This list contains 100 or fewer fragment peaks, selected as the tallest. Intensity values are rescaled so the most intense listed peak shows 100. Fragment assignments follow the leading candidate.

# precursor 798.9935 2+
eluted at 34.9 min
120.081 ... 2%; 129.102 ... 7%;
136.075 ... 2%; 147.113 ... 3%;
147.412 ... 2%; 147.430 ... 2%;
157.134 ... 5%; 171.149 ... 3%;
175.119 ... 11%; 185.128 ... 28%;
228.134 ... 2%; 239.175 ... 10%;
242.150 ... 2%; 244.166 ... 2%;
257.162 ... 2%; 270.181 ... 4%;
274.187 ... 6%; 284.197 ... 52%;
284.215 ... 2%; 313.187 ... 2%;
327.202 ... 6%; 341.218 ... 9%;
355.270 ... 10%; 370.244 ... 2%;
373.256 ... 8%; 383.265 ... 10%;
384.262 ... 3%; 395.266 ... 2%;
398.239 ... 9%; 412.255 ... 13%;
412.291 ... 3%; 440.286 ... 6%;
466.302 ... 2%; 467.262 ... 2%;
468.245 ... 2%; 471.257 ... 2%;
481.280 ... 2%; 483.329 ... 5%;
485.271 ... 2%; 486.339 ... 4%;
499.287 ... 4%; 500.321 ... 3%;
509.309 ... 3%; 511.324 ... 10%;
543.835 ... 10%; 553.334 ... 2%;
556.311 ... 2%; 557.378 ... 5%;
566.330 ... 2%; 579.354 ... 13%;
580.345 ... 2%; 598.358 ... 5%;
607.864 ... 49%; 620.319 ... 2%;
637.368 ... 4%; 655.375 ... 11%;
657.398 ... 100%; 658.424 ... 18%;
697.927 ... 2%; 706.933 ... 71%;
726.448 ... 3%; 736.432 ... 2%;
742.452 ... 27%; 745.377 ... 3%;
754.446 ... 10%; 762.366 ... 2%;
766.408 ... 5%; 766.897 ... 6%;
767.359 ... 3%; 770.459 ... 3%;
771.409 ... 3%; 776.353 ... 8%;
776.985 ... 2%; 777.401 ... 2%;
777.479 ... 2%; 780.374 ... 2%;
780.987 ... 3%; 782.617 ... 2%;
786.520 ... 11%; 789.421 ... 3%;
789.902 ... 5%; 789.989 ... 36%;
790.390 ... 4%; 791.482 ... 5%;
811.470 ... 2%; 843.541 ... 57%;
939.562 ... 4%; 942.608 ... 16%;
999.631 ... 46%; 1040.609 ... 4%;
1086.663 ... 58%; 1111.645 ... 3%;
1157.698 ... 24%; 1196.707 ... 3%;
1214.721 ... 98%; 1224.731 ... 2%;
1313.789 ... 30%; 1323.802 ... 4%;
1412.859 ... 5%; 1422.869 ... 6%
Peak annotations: 657.40 [y14 2+], 1214.72 [y13], 706.93 [y15 2+], 1086.66 [y11], 843.54 [y8], 284.20 [b3], 607.86 [y13 2+], 999.63 [y10], 789.99 [parent-H2O 2+], 1313.79 [y14], 185.13 [b2], 742.45 [y16 2+], 1157.70 [y12], 658.42 [y6], 942.61 [y9], 579.35 [y12 2+], 655.38 [b8], 175.12 [y1], 786.52 [y7], 754.45 [b9], 355.27 [a4], 383.27 [b4], 543.84 [y11 2+], 511.32 [b6], 373.26 [y3], 327.20 [int(AVVG)], 1422.87 [b16], 274.19 [y2], 440.29 [b5], 557.38 [y5], 157.13 [a2], 598.36 [b7], 483.33 [a6], 1412.86 [y15], 1040.61 [b12], 270.18 [int(AVV)], 1323.80 [b15], 486.34 [y4], 637.37 [b8-H2O], 939.56 [b11], 412.29 [a5], 1111.65 [b13], 1196.71 [y13-H2O], 726.45 [a9], 500.32 [y10 2+], 1224.73 [b14], 580.35 [b7-H2O], 811.47 [b10], 697.93 [y15-H2O 2+], 736.43 [b9-H2O], 228.13 [int(VGA)], 257.16 [y2-NH3]
Best hit: IAVVGASGVGKTALVVR [confident]
Mods: none | Molecular formula: C71H129N21O20 | Error: +0.1 ppm | Neutral mass: 1595.972 Da | Stretches of unproven order: none

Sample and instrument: Peptides were fragmented with HCD. Sample: chemically synthesised peptides.